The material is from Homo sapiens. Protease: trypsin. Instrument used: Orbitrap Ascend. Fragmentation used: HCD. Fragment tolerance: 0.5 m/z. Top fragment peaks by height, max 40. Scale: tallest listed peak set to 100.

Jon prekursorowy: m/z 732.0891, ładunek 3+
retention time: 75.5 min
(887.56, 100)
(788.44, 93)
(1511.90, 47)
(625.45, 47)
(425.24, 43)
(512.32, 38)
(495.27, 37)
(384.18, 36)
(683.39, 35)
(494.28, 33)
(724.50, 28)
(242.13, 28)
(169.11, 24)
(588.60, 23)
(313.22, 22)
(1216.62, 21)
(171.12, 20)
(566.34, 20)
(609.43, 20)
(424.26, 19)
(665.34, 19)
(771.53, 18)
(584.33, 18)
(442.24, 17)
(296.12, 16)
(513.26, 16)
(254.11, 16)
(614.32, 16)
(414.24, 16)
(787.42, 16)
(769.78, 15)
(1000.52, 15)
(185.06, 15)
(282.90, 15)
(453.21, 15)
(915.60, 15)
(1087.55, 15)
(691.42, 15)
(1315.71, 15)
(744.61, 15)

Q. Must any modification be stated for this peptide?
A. Yes - a heavy SILAC label on K21.

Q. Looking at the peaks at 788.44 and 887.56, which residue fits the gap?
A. A gap of 99.12 fits valine (V), residue mass 99.07.

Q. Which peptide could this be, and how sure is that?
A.
  AVAAASLVPVVESLVYLQTQK[+8.0142] | 99%

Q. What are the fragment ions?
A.
171.12 b2
242.13 b3
296.12 b4-NH3
313.22 b4
384.18 y3 or b5
453.21 b6-H2O
494.28 y4-H2O
495.27 y4-NH3
512.32 y4
513.26 y4 13C
566.34 b7-H2O
584.33 b7
625.45 y5
665.34 b8-H2O
683.39 b8
788.44 y6
887.56 y7
1000.52 y8
1087.55 y9
1216.62 y10
1315.71 y11
1511.90 y13

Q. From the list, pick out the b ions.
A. b2, b3, b4, b7 and b8.